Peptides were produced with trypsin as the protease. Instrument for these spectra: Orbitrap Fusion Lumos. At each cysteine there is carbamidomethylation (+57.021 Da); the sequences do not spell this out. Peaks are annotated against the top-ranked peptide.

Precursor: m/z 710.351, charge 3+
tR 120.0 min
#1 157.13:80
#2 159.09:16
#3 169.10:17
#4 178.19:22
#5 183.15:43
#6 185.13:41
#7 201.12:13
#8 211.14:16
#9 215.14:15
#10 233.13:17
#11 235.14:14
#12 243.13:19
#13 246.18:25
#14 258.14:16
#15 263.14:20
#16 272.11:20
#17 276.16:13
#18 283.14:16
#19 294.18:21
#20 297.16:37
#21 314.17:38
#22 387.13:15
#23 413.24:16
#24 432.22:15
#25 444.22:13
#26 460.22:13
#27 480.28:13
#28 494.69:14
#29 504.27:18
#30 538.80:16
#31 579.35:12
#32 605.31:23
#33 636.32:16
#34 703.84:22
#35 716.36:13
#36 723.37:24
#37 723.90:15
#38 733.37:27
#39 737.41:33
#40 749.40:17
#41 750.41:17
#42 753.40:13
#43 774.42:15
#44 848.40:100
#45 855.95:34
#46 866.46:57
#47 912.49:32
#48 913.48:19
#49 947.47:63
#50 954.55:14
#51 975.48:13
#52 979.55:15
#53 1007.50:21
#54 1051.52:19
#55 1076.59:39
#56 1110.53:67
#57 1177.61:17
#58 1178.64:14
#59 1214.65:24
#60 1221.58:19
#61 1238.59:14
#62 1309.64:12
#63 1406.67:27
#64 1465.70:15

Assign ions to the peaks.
{"y2 +EK": 276.16, "y4 +DL": 504.27, "y5 +T": 605.31, "y6 +Q": 733.37, "y7 +D": 848.40, "y8 +V": 947.47, "y9 +Y": 1110.53, "y10 +Q": 1238.59, "y11 +A": 1309.64, "y12 +P": 1406.67, "y12^2": 703.84, "b2 +AL": 185.13, "b3 +E": 314.17, "b4 +V": 413.24, "b6 +YF": 723.37, "y2-H2O": 258.14, "y10-NH3": 1221.58, "a2": 157.13, "int. PA": 169.10, "int. LE-CO": 215.14, "int. VY-CO": 235.14, "int. LE": 243.13, "int. VY": 263.14, "int. PAQ": 297.16, "int. FPAQ": 444.22, "int. PAQY": 460.22}

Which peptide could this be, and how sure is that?
ALEVYFPAQYVDQTDLEK
P(correct): 99%
Other candidates: none

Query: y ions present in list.
y2, y4, y5, y6, y7, y8, y9, y10, y11 and y12.

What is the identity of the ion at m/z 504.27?
mz=504.27; ion=y4; description=the last 4 residues (DLEK), charge 1+